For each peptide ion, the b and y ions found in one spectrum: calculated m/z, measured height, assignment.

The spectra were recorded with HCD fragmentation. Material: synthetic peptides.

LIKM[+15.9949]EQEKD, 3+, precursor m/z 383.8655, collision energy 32
134.0448	34	y1
227.1754	13	b2
262.1397	93	y2
391.1823	36	y3
462.2106	100	y7²⁺
518.7526	36	y8²⁺
519.2409	37	y4
648.2835	46	y5
795.3189	75	y6
923.4139	20	y7

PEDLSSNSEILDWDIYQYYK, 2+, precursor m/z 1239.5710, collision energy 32
147.1128	9	y1
227.1026	24	b2
310.1761	26	y2
342.1296	100	b3
455.2137	31	b4
473.2395	35	y3
542.2457	16	b5
601.2980	19	y4
743.3206	10	b7
764.3614	47	y5
830.3527	7	b8
877.4454	29	y6
959.3953	16	b9
992.4724	19	y7
1072.4794	10	b10
1178.5516	22	y8
1293.5786	28	y9
1300.5903	12	b12
1406.6627	29	y10
1519.7467	19	y11
1648.7893	8	y12
1735.8214	12	y13
1936.8964	11	y15

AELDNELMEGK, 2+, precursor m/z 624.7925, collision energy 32
147.1128	14	y1
201.0870	100	b2
204.1343	41	y2
314.1711	7	b3
333.1768	33	y3
429.1980	4	b4
464.2173	47	y4
524.7526	3	y9²⁺
543.2409	1	b5
577.3014	31	y5
672.2835	5	b6
706.3440	14	y6
785.3676	1	b7
820.3869	40	y7
935.4139	66	y8
1048.4979	58	y9
1177.5405	1	y10

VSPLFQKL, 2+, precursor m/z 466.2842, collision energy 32
132.1019	21	y1
187.1077	31	b2
260.1969	38	y2
373.2340	100	y6²⁺
388.2554	9	y3
416.7500	8	y7²⁺
535.3239	50	y4
648.4079	30	y5
745.4607	49	y6
832.4927	15	y7